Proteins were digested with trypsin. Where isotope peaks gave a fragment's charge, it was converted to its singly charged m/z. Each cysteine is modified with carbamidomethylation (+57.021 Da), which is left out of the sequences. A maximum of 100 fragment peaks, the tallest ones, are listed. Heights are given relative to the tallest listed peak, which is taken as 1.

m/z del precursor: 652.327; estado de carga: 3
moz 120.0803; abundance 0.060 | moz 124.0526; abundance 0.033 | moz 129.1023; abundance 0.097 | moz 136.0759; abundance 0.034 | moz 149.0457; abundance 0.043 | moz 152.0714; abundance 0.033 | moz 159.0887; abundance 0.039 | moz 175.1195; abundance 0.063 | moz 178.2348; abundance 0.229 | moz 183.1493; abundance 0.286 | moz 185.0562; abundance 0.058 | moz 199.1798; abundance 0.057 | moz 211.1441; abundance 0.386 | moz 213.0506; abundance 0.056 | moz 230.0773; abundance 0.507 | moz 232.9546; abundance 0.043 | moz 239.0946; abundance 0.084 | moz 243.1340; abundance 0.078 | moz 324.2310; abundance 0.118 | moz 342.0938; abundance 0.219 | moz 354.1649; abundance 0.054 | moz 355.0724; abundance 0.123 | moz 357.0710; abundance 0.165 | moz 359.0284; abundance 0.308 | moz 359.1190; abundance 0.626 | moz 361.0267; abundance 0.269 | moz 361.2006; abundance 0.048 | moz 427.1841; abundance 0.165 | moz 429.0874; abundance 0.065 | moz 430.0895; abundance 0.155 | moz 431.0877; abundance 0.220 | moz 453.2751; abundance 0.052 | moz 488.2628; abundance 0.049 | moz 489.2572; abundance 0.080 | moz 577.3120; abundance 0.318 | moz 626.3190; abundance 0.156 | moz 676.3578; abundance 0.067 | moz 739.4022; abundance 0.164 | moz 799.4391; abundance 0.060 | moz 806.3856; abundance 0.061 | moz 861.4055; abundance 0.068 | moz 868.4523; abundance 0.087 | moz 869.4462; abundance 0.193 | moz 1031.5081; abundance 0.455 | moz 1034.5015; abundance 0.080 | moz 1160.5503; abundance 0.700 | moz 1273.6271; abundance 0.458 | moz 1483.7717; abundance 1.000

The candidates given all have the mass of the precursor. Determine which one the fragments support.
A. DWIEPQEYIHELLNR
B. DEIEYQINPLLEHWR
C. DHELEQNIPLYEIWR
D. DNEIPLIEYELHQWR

D = DNEIPLIEYELHQWR. The b and y ions that match come to 1 for A, 2 for B, 2 for C and 12 for D.

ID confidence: 0.99
Fragment annotation:
* 136.0759 = immonium Y
* 175.1195 = y1+
* 183.1493 = internal IP-CO
* 211.1441 = internal IP
* 213.0506 = b2-NH3+
* 230.0773 = b2+
* 243.1340 = internal EI
* 324.2310 = internal IPL
* 342.0938 = b3-NH3+
* 359.1190 = b3+
* 361.2006 = y2+
* 453.2751 = internal EIPL
* 489.2572 = y3+
* 626.3190 = y4+
* 739.4022 = y5+
* 868.4523 = y6+
* 1031.5081 = y7+
* 1160.5503 = y8+
* 1273.6271 = y9+
* 1483.7717 = y11+